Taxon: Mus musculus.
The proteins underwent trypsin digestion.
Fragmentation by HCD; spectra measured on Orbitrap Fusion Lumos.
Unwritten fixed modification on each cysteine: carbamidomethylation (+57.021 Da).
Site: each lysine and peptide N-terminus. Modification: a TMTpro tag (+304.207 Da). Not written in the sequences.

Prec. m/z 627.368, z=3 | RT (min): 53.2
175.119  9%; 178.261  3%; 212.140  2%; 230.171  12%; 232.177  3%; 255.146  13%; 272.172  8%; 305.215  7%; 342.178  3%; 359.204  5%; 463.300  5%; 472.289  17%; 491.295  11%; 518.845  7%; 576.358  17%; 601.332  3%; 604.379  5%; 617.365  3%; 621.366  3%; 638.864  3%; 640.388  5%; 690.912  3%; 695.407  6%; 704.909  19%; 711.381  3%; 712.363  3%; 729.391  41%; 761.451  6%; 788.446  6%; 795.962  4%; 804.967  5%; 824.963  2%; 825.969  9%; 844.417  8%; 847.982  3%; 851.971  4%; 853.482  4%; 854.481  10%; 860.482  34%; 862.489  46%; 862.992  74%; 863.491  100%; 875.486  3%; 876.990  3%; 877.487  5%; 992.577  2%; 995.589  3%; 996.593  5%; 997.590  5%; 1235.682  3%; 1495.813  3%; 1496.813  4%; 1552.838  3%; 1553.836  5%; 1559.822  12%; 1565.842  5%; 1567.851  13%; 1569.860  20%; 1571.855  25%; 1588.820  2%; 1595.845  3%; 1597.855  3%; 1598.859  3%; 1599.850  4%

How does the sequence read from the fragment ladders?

The precursor ion at m/z 627.368 carries charge 3+, so its neutral mass is 1879.082 Da.

y series from the C-terminal end, starting value H2O + H+ (19.018):
y1 175.119: +156.101 = R
y2 272.172: +97.053 = P
y3 359.204: +87.032 = S
y4 472.289: +113.085 = L/I
y5 601.332: +129.043 = E
y6 729.391: +128.059 = Q
y7 844.417: +115.026 = D
Going from the last y ion to the whole peptide (MH+): 1035.67 = an open gap

b series, read from the N-terminus, starting from a proton (1.007):
b1 491.295: +490.288 = W with the terminal +304.21
b2 604.379: +113.084 = L/I

The complement of y 844.417 lies 432.30 from b 604.379: K(+304.21)

For the matched peptide, WLKDQELSPR, the calculated mass is 1879.081 Da. The steps do not tell L from I, so the letters chosen there are not shown by the ladders.

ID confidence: near certain, 99%
Fragment assignments: 729.391 (y6), 704.909 (b6++), 472.289 (y4), 576.358 (b4++), 255.146 (y2-NH3), 491.295 (b1), 175.119 (y1), 272.172 (y2), 844.417 (y7), 518.845 (b3++), 305.215 (cleaved tag), 695.407 (y9++), 761.451 (b7++), 359.204 (y3), 804.967 (b8++), 604.379 (b2), 640.388 (b5++), 463.300 (a1), 795.962 (b8-H2O++), 342.178 (y3-NH3), 601.332 (y5), 638.864 (y8++), 712.363 (y6-NH3), 711.381 (y6-H2O), 621.366 (precursor-H2O+++)